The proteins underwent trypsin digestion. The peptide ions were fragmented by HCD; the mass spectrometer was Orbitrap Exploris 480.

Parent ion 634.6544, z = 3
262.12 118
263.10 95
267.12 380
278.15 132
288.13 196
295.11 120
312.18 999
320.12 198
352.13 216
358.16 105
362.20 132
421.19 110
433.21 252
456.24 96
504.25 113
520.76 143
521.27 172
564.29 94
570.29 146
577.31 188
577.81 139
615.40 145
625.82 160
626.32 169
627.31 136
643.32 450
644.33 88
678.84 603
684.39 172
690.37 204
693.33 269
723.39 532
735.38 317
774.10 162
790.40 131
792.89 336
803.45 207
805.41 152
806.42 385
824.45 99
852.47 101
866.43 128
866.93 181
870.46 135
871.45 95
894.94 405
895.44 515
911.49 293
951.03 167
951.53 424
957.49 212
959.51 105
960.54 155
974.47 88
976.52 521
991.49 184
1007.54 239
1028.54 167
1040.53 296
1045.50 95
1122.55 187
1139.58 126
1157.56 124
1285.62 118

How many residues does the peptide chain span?
Residues: 18.

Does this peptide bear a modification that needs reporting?
No, none to report.

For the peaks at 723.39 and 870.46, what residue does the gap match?
Observed 147.07, residue mass 147.07, matched to phenylalanine (F).

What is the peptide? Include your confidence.
1. IGFDLAGAEASFPAKDHR 99%

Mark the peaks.
278.15 [y4++], 312.18 [y2+], 320.12 [int GFD], 362.20 [y6++], 433.21 [b4+], 643.32 [y12++], 678.84 [y13++], 723.39 [y6+], 735.38 [y14++], 792.89 [y15++], 866.43 [y16++], 866.93 [y16++ isotope], 870.46 [y7+], 894.94 [y17++], 895.44 [y17++ isotope], 957.49 [y8+], 1028.54 [y9+], 1285.62 [y12+]